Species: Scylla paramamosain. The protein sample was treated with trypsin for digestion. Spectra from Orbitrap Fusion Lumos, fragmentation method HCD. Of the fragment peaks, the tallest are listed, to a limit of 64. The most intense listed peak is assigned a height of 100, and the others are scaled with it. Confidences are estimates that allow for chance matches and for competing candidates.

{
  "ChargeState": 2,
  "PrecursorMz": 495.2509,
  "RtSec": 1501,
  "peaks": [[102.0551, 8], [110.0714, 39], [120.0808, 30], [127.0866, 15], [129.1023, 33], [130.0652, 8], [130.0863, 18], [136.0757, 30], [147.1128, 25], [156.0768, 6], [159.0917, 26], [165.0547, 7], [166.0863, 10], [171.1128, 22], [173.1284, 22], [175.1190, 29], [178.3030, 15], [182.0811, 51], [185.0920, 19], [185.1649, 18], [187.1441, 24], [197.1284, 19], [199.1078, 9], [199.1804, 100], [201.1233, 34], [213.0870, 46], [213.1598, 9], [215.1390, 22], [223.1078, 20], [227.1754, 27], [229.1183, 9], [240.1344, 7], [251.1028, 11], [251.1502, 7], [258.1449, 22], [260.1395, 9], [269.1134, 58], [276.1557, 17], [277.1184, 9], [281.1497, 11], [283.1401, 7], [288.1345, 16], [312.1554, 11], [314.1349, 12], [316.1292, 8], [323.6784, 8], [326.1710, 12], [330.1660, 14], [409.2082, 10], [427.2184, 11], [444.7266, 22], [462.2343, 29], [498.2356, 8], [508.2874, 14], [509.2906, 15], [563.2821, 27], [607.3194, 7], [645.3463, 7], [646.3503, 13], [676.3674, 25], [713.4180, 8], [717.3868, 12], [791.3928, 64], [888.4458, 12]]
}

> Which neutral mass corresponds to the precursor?
First m/z − 1.00728, then × 2: 988.487 Da.

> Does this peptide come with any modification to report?
No.

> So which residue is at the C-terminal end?
K (lysine).

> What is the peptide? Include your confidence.
TPDLTWEK [secure, 99%]

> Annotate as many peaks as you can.
ion	m/z
y6	791.3928
y1-H2O	129.1023
y3	462.2343
y4	563.2821
imm(W)	159.0917
y5	676.3674
y1	147.1128
y7^2	444.7266
y2-H2O	258.1449
a2	171.1128
y1-NH3	130.0863
y2	276.1557
int DLT	330.1660
int PDL	326.1710
b3	314.1349
y7	888.4458
int DLT-H2O	312.1554
b4	427.2184
b4-H2O	409.2082
b2	199.1078
imm(E)	102.0551

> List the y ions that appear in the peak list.
y1, y2, y3, y4, y5, y6 and y7.

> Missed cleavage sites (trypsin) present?
The peptide contains none.

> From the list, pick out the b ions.
b2, b3 and b4.

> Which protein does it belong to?
Adenosylhomocysteinase (O3P69_002437, A0AAW0UKG0), residues 543 to 550.